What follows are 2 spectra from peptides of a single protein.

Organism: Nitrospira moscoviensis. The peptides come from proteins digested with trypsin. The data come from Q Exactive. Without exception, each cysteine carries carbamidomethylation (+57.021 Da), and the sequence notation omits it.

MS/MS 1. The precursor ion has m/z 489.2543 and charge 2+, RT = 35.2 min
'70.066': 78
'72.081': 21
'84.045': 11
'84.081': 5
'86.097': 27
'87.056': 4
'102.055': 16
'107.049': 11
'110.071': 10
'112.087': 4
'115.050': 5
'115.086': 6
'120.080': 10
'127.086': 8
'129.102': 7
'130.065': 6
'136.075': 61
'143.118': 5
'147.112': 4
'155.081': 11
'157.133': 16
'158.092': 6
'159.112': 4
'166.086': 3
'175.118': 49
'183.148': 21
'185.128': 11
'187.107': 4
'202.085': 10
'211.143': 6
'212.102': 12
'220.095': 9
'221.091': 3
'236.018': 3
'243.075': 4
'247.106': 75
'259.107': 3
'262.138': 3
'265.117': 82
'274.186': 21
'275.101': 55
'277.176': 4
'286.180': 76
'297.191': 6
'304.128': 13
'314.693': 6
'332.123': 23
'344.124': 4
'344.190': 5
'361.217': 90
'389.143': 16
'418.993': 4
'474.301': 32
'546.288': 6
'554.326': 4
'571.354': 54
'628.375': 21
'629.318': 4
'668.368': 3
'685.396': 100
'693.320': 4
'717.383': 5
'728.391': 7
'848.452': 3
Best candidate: EYGGPLSVR (confidence 0.99)
Peak identities: 685.396 = y_7, 361.217 = y_3, 265.117 = a_2, 70.066 = immonium P, 286.180 = y_5^2, 136.075 = immonium Y, 275.101 = b_2-H2O, 571.354 = y_5, 175.118 = y_1, 474.301 = y_4, 86.097 = immonium L/I, 332.123 = b_3-H2O, 183.148 = PL-CO internal, 72.081 = immonium V, 274.186 = y_2, 628.375 = y_6, 102.055 = a_1, 389.143 = b_4-H2O, 212.102 = GGP internal, 84.045 = immonium E-H2O, 155.081 = GP internal, 127.086 = GP-CO internal, 158.092 = y_1-NH3, 211.143 = PL internal, 314.693 = y_6^2, 115.050 = GG internal, 344.190 = y_3-NH3, 112.087 = immonium R-NH3, 554.326 = y_5-NH3, 277.176 = y_5-H2O^2, 187.107 = SV internal, 159.112 = SV-CO internal, 87.056 = GG-CO internal, 668.368 = y_7-NH3, 221.091 = YG internal, 848.452 = y_8

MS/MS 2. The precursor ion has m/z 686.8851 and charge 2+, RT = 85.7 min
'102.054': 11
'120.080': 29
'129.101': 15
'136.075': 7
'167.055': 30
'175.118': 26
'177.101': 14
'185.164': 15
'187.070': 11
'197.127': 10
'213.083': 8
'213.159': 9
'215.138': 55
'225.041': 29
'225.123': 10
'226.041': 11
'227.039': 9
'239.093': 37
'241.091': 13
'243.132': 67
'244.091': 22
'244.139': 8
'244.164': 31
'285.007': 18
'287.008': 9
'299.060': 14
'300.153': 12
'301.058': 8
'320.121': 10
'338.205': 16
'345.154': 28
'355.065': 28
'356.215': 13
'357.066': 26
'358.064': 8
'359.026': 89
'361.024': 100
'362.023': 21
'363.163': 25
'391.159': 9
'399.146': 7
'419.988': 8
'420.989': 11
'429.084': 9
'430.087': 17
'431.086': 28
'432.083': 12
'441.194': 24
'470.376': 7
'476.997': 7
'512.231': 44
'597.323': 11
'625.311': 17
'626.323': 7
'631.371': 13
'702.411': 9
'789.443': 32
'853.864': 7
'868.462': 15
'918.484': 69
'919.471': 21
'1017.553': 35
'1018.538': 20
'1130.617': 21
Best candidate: ELLVESATELLR (confidence 0.99)
Peak identities: 918.484 = y_8, 243.132 = b_2, 215.138 = a_2, 1017.553 = y_9, 789.443 = y_7, 175.118 = y_1, 338.205 = b_3-H2O, 356.215 = b_3, 631.371 = y_5, 102.054 = a_1, 225.123 = b_2-H2O, 702.411 = y_6

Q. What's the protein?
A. DUF4261 domain-containing protein (NITMOv2_4327, A0A0K2GIA8).

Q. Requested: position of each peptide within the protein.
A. EYGGPLSVR (39-47), ELLVESATELLR (196-207).

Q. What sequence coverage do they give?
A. Coverage 8% (21/249 residues).